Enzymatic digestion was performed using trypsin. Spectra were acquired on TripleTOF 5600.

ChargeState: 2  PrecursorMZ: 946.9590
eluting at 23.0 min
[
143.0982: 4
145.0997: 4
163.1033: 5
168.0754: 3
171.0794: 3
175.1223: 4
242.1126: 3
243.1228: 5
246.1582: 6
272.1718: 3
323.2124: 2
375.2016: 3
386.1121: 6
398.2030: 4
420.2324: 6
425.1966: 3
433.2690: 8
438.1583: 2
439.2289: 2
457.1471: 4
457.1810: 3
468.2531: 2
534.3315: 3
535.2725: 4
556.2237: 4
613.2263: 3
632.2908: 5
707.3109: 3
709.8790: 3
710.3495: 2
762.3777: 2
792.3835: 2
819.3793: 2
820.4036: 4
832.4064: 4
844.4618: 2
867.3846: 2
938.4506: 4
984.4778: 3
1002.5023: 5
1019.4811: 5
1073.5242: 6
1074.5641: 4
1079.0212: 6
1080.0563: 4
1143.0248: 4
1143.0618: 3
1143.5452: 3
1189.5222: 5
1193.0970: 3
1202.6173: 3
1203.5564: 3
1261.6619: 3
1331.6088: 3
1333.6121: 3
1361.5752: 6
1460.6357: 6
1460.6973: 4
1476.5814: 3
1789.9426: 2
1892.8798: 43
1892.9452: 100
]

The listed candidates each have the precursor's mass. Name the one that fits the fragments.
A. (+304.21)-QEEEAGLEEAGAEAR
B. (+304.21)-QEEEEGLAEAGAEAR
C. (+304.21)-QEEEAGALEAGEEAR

Candidate C.

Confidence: 99%
Explained peaks:
433.2690,b1
1460.6357,y14
246.1582,y2
1073.5242,y11
1002.5023,y10
1019.4811,b7
632.2908,y6
175.1223,y1
820.4036,b4
938.4506,p-NH3 2+
984.4778,y10-H2O
1331.6088,y13
375.2016,y3